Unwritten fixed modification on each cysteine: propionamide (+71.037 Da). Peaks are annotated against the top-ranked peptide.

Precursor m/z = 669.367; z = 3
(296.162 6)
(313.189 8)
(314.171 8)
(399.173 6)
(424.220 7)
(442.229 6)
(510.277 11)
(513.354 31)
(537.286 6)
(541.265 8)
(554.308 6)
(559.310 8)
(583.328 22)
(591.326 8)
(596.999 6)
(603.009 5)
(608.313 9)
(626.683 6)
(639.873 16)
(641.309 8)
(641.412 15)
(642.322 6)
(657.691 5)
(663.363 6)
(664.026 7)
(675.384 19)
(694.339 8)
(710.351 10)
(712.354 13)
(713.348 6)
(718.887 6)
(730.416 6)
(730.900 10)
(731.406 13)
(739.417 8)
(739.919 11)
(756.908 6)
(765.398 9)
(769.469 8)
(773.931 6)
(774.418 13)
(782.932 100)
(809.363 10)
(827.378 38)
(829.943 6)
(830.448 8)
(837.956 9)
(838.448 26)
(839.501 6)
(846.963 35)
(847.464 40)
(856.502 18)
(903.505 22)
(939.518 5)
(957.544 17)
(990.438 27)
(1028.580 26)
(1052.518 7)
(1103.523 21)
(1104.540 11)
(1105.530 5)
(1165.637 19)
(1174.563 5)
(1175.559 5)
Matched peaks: 296.16 = b3-H2O; 313.19 = int. ALQ; 314.17 = b3; 424.22 = b4-H2O; 442.23 = b4; 513.35 = y4; 583.33 = y10++; 639.87 = y11++; 641.41 = y5; 663.36 = p-H2O+++; 675.38 = y12++; 710.35 = b7-H2O; 730.42 = y13-H2O++; 730.90 = y13-NH3++; 731.41 = y13-NH3++ 13C; 739.42 = y13++; 739.92 = y13++ 13C; 769.47 = y6; 773.93 = y14-H2O++; 774.42 = y14-NH3++; 782.93 = y14++; 837.96 = y15-H2O++; 838.45 = y15-NH3++; 846.96 = y15++; 847.46 = y15++ 13C; 856.50 = y7; 903.51 = y16++; 957.54 = y8; 1028.58 = y9; 1165.64 = y10
Peptide call: EALQSQALHATSQQPLRK
Confidence: 99%
PTMs: none
Calculated monoisotopic mass: 2005.0705 Da
Intensity explained: 64%
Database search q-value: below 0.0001
From protein: Septin-8 (SEPTIN8, Q92599)
Taxon: Homo sapiens
Observed mass: 2005.079 Da
Termini: one end was not made by the enzyme
Order not shown by the fragments: E1-A2, P15-K18

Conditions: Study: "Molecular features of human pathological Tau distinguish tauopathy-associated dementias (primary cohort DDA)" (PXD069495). Organism of origin: Homo sapiens. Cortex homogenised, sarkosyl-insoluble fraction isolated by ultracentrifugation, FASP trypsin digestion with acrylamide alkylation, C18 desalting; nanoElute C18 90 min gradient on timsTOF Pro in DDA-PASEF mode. Experimental condition: material: cerebral cortex; clinical group: Alzheimer disease; extract: sarkosyl-insoluble fraction. For digestion, trypsin was used. Note that the instrument was timsTOF Pro.